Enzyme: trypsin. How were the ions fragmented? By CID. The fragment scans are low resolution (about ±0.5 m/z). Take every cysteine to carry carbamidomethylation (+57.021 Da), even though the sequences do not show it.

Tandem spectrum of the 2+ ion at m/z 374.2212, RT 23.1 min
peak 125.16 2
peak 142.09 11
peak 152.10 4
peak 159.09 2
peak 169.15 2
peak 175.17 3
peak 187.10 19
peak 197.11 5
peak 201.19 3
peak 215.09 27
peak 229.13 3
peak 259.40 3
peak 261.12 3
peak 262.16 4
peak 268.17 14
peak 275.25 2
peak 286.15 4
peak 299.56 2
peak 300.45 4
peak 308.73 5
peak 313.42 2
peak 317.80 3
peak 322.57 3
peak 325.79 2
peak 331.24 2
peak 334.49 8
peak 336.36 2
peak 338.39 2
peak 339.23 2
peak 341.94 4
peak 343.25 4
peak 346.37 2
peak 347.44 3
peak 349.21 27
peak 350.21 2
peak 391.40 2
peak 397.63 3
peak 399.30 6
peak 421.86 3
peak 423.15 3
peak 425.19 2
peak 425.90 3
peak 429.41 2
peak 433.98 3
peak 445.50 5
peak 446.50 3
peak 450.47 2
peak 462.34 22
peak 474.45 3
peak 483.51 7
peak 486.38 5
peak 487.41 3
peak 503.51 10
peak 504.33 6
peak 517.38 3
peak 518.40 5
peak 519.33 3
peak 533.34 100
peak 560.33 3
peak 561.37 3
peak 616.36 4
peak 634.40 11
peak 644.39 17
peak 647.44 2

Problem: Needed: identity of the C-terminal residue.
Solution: Residue: arginine (R).

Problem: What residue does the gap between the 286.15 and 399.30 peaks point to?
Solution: The residue matching the gap of 113.15 is leucine or isoleucine (L/I), residue mass 113.08.

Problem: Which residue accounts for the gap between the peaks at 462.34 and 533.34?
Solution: gap=71.00; residue=alanine (A); residue mass=71.04

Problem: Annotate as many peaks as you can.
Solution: y(1) at 175.17 | a(2) at 187.10 | b(2)-18 at 197.11 | b(2) at 215.09 | y(2) at 262.16 | b(3)-18 at 268.17 | b(3) at 286.15 | y(3)-18 at 331.24 | y(3) at 349.21 | y(3) iso1 at 350.21 | b(4) at 399.30 | y(4) at 462.34 | b(5) at 486.38 | y(5) at 533.34 | y(6)-18 at 616.36 | y(6) at 634.40

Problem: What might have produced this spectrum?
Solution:
* LTALSSR - 99%

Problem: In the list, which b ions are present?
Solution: b2, b3, b4 and b5.